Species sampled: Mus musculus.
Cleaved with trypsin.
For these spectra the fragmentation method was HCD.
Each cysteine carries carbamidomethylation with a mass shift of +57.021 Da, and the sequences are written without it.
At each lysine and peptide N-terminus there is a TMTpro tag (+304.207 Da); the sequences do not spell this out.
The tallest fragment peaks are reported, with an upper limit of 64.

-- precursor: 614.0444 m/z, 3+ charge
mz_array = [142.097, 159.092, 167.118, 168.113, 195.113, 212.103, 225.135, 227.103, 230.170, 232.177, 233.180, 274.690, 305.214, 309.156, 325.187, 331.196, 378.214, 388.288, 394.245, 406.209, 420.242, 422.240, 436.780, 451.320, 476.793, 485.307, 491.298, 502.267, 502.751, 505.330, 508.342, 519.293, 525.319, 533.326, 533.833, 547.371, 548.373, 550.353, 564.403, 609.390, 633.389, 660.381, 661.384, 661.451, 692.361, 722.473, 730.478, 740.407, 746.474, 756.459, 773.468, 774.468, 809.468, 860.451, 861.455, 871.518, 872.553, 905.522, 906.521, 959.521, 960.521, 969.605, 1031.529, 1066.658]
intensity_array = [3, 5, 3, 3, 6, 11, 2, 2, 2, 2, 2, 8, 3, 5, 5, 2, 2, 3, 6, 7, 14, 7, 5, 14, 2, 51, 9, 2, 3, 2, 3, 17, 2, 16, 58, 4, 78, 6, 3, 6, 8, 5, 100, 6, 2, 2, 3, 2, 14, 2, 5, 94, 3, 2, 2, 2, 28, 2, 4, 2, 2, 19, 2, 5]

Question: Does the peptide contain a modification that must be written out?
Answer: No, none.

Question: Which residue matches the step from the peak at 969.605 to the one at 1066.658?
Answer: The distance between the peaks is 97.053, which fits the residue mass of proline (P), 97.053.

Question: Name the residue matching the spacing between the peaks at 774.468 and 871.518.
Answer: The spacing of 97.050 matches proline (P), whose residue mass is 97.053.

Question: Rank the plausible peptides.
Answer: DLQIPPPNLPK
Match probability: 0.99
Close rivals: none close

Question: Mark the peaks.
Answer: 167.118 = PP-CO internal; 195.113 = PP internal; 212.103 = PN internal; 274.690 = y2 2+; 305.214 = intact tag; 309.156 = PPN internal; 325.187 = PNL internal; 406.209 = PPPN internal; 420.242 = b1; 422.240 = PPNL internal; 436.780 = y5 2+; 451.320 = y1; 476.793 = y6-NH3 2+; 485.307 = y6 2+; 505.330 = a2; 519.293 = PPPNL internal; 525.319 = y7-NH3 2+; 533.326 = b2; 533.833 = y7 2+; 548.373 = y2; 633.389 = a3; 661.384 = b3; 661.451 = y3; 746.474 = a4; 756.459 = b4-H2O; 774.468 = b4; 871.518 = b5; 872.553 = y5; 969.605 = y6; 1066.658 = y7

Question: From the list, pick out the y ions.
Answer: y1, y2, y3, y5, y6 and y7.

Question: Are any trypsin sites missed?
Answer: No missed cleavages.

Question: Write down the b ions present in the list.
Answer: b1, b2, b3, b4 and b5.